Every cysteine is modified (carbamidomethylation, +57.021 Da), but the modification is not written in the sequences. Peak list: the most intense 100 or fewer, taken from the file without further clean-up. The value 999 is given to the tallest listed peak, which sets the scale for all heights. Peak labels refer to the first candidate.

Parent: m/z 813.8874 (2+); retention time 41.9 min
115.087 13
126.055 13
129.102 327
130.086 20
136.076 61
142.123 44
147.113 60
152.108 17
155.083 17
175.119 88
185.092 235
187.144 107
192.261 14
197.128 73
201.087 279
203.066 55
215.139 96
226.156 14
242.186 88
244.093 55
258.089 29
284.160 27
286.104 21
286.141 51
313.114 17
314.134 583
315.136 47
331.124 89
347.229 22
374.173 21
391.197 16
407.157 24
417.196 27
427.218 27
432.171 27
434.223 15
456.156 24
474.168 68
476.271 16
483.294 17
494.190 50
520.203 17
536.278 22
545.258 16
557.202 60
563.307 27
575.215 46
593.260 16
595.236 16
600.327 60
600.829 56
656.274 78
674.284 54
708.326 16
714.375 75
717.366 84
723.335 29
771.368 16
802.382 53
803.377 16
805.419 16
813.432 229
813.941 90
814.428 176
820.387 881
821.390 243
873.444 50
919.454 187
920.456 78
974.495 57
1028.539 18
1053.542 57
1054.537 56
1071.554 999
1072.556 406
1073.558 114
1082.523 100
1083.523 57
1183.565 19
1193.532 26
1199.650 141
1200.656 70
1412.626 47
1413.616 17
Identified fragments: 129.102 [y1-18] | 130.086 [y1-17] | 136.076 [immonium Y] | 147.113 [y1] | 187.144 [a2] | 197.128 [b2-18] | 215.139 [b2] | 284.160 [b3-18] | 313.114 [int(SDQ-18)] | 331.124 [int(SDQ)] | 347.229 [y3] | 391.197 [int(QYV)] | 407.157 [int(DQY)] | 417.196 [b4] | 432.171 [int(TSDQ)] | 474.168 [int(PCSE)] | 476.271 [y4] | 494.190 [int(SDQY)] | 545.258 [b5] | 563.307 [y5] | 575.215 [int(PCSET)] | 674.284 [int(PCSETV)] | 708.326 [b6] | 723.335 [y6] | 802.382 [y7-18] | 820.387 [y7] | 821.390 [y7 M+1] | 919.454 [y8] | 920.456 [y8 M+1] | 1082.523 [y9] | 1083.523 [y9 M+1] | 1412.626 [y12]
Rank 1: LTSDQYVPCSETVK (99%)
Mods: only the fixed ones | Matched intensity: 38% | Backbone bonds with an ion: 10 of 13 | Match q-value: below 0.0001 | Stretches of unproven order: L1-T2, S3-D4, T12-V13

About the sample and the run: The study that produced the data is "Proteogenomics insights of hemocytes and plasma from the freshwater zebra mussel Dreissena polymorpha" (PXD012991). The material is from Dreissena polymorpha. Proteins were proteolysed with trypsin. Data acquired on Q Exactive.